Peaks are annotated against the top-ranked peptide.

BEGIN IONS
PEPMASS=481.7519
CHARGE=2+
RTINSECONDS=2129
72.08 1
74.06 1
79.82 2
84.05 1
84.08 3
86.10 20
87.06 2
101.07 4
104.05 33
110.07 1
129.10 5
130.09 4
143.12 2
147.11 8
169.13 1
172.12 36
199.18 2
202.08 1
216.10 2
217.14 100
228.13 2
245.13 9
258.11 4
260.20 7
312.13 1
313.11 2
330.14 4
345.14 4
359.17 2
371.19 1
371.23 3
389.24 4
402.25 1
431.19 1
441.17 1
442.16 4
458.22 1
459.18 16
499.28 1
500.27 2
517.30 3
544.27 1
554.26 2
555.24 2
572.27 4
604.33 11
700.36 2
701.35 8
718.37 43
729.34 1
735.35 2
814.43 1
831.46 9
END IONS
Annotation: 147.11 y1+ +K; 260.20 y2+ +I; 389.24 y3+ +E; 517.30 y4+ +Q; 604.33 y5+ +S; 718.37 y6+ +N; 831.46 y7+ +I; 245.13 b2+ +MI; 359.17 b3+ +N; 129.10 y1-H2O+; 130.09 y1-NH3+; 499.28 y4-H2O+; 500.27 y4-NH3+; 700.36 y6-H2O+; 701.35 y6-NH3+; 814.43 y7-NH3+; 217.14 a2+; 202.08 int NS; 216.10 int SQ; 228.13 int IN; 258.11 int QE; 312.13 int NSQ-H2O; 330.14 int NSQ; 345.14 int SQE; 458.22 int SQEI; 459.18 int NSQE; 84.05 Imm-E-H2O; 84.08 Imm-K-NH3; 86.10 Imm-L/I; 87.06 Imm-N; 101.07 Imm-Q; 104.05 Imm-M
Peptide: MINSQEIK (high, 99%)
Formula: C40H71N11O14S | Theoretical neutral mass: 961.4903 Da | Share of listed intensity explained: 82% | Bond coverage: 7 of 7 | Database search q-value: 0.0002 | Protein: Elongation factor P (efp, D8DU64) | Location: 1-8 | Taxon: Segatella baroniae | Observed mass: 961.489 Da

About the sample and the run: Species of origin: Segatella baroniae B14. Prevotella bryantii B14 was grown anaerobically with or without monensin (ethanol vehicle control) and sampled over 72 h for label-free proteomics. The design compares monensin-treated and control cultures across time points, with triplicate cultures. Sample details: strain: B14; material: cells; medium: M2-B. Digest: trypsin. Instrument = Q Exactive HF; fragmentation = HCD.